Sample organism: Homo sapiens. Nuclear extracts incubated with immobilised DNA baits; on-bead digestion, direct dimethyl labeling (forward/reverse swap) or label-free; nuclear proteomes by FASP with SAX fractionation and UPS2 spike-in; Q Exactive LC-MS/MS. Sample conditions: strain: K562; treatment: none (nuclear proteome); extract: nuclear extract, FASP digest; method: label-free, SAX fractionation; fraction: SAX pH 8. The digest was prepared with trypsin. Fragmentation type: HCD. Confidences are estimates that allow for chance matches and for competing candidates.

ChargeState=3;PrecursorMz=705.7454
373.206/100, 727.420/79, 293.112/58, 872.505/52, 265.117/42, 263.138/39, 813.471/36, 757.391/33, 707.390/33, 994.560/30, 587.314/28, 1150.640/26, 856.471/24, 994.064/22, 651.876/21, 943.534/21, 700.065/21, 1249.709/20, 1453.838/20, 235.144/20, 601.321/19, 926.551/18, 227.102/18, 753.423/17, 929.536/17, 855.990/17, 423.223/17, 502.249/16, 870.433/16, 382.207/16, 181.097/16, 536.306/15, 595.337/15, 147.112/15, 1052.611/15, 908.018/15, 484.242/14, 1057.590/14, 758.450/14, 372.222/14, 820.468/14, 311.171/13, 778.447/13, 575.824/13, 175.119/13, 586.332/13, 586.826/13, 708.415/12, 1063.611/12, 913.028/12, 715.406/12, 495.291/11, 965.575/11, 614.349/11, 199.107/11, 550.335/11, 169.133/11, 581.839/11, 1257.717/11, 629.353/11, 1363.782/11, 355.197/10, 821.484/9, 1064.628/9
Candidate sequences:
  KTAAPVNALVSHLLVVEPEK, probability 99%
Mods: none
Formula: C96H163N25O28
Calculated monoisotopic mass: 2114.2099 Da
Precursor mass error: +2.1 ppm
Intensity explained: 53%
Cleavages seen: 16 of 19
Protein: Steroid hormone receptor ERR1 (ESRRA, P11474)
Residues: 189-208
Order not fixed by the main ion series: V6-A8, P18-E19
What each peak is:
- 373.206: y3
- 872.505: y16++
- 813.471: y7
- 994.560: y19++ 13C
- 1150.640: y10
- 994.064: y19++
- 651.876: b13++
- 943.534: y18++
- 700.065: prec-NH3+++
- 1249.709: y11
- 235.144: b5++
- 601.321: y5
- 926.551: y8
- 227.102: int. EP
- 753.423: b8
- 502.249: y4
- 382.207: int. APVN
- 595.337: b12++
- 147.112: y1
- 1052.611: b11
- 908.018: y17++
- 484.242: y4-H2O
- 372.222: b4
- 311.171: int. PVN
- 575.824: y10++
- 586.332: b12-H2O++
- 586.826: b12-NH3++
- 708.415: b14++
- 1063.611: y9
- 495.291: int. PVNAL
- 965.575: b10
- 199.107: int. EP-CO
- 550.335: b6-H2O
- 355.197: b4-NH3